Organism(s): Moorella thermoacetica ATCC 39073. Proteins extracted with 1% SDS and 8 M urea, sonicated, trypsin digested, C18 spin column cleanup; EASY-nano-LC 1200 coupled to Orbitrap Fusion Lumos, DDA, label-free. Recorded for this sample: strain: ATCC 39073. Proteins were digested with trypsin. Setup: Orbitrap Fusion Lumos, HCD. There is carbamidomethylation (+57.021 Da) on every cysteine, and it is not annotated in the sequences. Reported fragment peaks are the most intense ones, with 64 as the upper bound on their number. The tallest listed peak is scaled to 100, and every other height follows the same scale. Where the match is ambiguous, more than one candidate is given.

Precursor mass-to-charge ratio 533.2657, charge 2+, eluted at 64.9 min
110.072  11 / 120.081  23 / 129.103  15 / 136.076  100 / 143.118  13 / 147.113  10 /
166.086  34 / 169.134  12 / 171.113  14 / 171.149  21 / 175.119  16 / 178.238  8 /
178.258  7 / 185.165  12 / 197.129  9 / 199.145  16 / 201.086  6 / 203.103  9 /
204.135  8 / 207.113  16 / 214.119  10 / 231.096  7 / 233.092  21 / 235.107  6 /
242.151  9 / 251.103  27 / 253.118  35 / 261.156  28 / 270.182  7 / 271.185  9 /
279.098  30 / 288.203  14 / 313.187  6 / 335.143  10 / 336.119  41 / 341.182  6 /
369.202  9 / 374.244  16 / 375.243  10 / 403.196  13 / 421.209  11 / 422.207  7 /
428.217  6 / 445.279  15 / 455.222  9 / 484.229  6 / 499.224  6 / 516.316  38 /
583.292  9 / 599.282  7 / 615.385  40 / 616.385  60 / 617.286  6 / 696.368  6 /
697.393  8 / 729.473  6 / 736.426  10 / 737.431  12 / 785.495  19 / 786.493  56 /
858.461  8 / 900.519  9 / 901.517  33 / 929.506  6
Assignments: 166.086 = y1 +F, 253.118 = y2 +S, 617.286 = b8, 235.107 = y2-18, 455.222 = b6-18, 599.282 = b8-18, 120.081 = imm F
Shortlist:
#1 STGGVASGPVSF (fair, 75%)
#2 something else (speculative, 25%)